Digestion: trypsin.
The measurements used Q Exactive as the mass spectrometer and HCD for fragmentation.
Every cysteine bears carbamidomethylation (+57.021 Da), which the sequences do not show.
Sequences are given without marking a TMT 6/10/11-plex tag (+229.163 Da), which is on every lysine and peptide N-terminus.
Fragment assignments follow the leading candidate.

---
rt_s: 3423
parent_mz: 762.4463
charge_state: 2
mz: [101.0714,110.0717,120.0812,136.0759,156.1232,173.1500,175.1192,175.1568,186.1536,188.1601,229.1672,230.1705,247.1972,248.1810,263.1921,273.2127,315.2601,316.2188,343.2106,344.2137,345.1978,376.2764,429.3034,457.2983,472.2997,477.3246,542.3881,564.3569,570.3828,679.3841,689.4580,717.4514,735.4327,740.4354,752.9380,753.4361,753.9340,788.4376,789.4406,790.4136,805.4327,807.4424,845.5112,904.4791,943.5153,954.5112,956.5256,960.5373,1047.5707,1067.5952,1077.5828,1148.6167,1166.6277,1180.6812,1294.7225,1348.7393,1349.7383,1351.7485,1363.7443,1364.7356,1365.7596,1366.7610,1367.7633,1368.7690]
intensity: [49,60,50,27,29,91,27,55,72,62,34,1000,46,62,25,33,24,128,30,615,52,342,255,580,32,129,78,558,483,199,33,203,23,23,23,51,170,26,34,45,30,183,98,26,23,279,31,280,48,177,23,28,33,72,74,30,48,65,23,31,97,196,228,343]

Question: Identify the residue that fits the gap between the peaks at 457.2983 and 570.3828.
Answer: The step is 113.0845; leucine or isoleucine (L/I) has residue mass 113.0841 and matches it.

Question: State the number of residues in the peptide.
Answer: It contains 9 residues.

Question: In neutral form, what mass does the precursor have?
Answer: Mass (neutral) 1522.878 Da, computed as (m/z − 1.00728) × 2.

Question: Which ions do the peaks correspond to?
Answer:
m/z 376.2764: y1 +K
m/z 477.3246: y2 +T
m/z 564.3569: y3 +S
m/z 679.3841: y4 +D
m/z 807.4424: y5 +Q
m/z 954.5112: y6 +F
m/z 1067.5952: y7 +L
m/z 1180.6812: y8 +L
m/z 344.2137: b1 +N
m/z 457.2983: b2 +L
m/z 570.3828: b3 +L
m/z 717.4514: b4 +F
m/z 845.5112: b5 +Q
m/z 960.5373: b6 +D
m/z 1047.5707: b7 +S
m/z 1148.6167: b8 +T
m/z 790.4136: y5-17
m/z 943.5153: b6-17
m/z 316.2188: a1
m/z 429.3034: a2
m/z 542.3881: a3
m/z 689.4580: a4
m/z 753.4361: prec-18^2
m/z 753.9340: prec-17^2
m/z 101.0714: immonium Q
m/z 120.0812: immonium F
m/z 230.1705: intact tag

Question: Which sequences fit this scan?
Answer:
* NLLFQDSTK, probability 0.99

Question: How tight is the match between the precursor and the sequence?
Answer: That is an error of +1.3 ppm, since the calculated m/z is 762.4453.